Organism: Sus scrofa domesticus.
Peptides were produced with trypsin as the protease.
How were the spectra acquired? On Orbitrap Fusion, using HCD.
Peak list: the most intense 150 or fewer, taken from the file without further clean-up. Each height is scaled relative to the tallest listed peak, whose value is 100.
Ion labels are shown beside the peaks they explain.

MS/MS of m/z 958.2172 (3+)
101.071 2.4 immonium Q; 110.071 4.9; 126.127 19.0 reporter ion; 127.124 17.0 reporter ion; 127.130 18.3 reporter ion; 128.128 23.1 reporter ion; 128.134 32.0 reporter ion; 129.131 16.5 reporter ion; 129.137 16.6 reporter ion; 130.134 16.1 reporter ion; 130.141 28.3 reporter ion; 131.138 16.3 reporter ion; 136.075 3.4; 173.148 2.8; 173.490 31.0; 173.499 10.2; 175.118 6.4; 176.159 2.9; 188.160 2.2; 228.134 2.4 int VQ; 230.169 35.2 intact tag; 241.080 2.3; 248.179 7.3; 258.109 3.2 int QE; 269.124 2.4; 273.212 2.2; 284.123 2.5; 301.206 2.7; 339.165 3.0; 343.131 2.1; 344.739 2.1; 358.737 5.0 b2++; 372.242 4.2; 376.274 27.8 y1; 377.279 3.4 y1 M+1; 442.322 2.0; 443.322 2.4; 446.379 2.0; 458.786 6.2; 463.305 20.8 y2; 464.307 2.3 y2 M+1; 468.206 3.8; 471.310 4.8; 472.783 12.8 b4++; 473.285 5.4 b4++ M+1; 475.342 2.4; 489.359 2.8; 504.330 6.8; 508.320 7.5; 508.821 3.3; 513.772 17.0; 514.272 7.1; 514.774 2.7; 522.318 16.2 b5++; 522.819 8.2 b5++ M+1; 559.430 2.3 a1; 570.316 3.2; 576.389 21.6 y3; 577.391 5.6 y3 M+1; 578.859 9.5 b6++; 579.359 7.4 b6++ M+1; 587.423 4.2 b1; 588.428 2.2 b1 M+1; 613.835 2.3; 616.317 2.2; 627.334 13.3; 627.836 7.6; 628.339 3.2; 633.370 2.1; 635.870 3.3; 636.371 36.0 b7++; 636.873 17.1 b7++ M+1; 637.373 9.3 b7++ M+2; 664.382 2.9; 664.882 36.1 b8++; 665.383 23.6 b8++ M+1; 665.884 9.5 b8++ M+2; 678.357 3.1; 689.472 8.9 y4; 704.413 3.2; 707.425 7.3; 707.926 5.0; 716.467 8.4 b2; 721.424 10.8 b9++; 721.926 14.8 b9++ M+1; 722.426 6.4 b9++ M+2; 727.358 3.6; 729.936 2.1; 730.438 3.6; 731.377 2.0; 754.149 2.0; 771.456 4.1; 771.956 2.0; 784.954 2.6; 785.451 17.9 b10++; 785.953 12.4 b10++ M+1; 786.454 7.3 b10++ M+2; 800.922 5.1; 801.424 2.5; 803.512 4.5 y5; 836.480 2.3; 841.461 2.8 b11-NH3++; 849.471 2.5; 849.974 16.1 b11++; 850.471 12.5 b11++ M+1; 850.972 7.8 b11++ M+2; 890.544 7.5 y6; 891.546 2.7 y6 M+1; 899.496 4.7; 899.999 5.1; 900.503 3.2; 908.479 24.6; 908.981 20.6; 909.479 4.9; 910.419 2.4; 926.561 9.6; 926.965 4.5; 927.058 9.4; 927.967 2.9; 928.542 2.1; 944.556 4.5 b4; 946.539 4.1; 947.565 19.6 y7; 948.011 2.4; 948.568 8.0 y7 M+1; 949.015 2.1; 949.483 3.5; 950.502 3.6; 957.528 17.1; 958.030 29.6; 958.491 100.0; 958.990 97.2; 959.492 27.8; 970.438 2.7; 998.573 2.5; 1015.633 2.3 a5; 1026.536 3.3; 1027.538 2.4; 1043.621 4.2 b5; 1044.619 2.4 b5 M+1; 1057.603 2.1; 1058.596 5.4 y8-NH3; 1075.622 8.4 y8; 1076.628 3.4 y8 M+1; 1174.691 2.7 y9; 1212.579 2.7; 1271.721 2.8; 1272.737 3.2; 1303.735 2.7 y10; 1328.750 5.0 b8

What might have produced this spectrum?
[+229.1629]-K[+229.1629]EPMVIN[+0.9840]GIQEVQGSNILSK[+229.1629]
Probability: 99%

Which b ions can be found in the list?
b1, b2, b4, b5, b6, b7, b8, b9, b10 and b11.